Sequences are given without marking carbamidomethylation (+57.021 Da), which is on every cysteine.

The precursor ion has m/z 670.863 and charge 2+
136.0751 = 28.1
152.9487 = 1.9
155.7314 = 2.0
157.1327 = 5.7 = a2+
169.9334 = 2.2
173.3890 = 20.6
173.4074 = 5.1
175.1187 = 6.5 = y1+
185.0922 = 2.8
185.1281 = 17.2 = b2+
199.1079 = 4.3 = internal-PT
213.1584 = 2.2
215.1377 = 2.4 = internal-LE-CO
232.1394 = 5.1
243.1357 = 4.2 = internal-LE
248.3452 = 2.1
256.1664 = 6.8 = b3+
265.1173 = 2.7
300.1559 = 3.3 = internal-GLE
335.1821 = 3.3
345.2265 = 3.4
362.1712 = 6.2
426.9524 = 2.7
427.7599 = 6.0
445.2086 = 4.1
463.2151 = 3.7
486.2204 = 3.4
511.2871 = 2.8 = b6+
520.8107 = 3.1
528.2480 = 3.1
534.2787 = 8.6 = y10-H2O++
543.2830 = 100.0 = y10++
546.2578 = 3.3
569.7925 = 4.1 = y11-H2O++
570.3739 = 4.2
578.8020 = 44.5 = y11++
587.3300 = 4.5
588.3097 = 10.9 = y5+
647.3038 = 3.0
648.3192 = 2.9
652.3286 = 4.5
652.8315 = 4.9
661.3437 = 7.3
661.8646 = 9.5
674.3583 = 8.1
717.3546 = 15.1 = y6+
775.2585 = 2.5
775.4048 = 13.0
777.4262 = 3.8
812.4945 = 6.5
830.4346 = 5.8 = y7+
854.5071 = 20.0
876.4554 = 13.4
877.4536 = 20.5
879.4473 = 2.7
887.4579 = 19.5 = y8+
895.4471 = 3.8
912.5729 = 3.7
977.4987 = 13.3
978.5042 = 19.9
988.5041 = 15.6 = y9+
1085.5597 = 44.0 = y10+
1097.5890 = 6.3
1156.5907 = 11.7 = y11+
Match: LAAPTGLEGQLDR, almost certain
Modified residues: none
Elemental formula: C57H97N17O20
Calculated monoisotopic mass: 1339.7096 Da
Bonds covered: 8 of 12
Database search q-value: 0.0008
Protein: Uncharacterized protein (FEAC_30370, A0A0D8FPM5)
Precursor neutral mass: 1339.711 Da
Termini: one end was not made by the enzyme

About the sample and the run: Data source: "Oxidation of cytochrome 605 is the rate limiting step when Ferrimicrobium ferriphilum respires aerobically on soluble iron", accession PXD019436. Material from Ferrimicrobium acidiphilum DSM 19497 was analysed. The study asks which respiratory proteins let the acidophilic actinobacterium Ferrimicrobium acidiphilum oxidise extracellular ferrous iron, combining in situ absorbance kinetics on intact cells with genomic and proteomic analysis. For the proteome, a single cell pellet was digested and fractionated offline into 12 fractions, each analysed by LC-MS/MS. Recorded for this sample: run type: fraction series; strain: DSM 19497; material: cells; fraction: basic reverse phase fraction 07. Protein cleavage by trypsin. Acquired on Orbitrap Fusion with HCD.